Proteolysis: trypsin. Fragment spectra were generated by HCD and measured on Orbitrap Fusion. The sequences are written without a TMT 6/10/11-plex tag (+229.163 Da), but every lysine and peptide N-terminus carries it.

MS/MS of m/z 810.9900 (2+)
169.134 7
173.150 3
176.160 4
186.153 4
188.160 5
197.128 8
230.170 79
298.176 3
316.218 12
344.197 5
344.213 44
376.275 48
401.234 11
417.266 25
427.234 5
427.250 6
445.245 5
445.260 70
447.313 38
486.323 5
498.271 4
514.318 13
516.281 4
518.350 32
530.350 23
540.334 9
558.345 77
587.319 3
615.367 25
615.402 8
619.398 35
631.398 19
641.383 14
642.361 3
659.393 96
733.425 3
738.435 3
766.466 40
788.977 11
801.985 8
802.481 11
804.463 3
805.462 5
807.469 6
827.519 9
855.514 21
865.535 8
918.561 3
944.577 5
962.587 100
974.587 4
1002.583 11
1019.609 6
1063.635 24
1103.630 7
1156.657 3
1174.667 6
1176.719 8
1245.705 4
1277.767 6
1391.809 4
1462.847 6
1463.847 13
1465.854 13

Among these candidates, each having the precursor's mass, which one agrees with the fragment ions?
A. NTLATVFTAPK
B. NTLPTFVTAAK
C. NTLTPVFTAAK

It is C, NTLTPVFTAAK. Matched b and y ions by option: 8 for A, 15 for B and 19 for C.

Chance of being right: 99%
Peak identities: 376.275 y1, 447.313 y2, 518.350 y3, 619.398 y4, 766.466 y5, 865.535 y6, 962.587 y7, 1063.635 y8, 1176.719 y9, 1277.767 y10, 344.213 b1, 445.260 b2, 558.345 b3, 659.393 b4, 855.514 b6, 1002.583 b7, 1103.630 b8, 1174.667 b9, 1245.705 b10, 944.577 y7-H2O, 427.250 b2-H2O, 540.334 b3-H2O, 641.383 b4-H2O, 642.361 b4-NH3, 738.435 b5-H2O, 1156.657 b9-H2O, 316.218 a1, 417.266 a2, 530.350 a3, 631.398 a4, 827.519 a6, 974.587 a7, 801.985 p-H2O++, 802.481 p-NH3++, 169.134 PV-CO internal, 197.128 PV internal, 298.176 TPV internal, 344.197 PVF internal, 445.245 TPVF internal, 516.281 PVFTA internal, 587.319 PVFTAA internal, 230.170 intact tag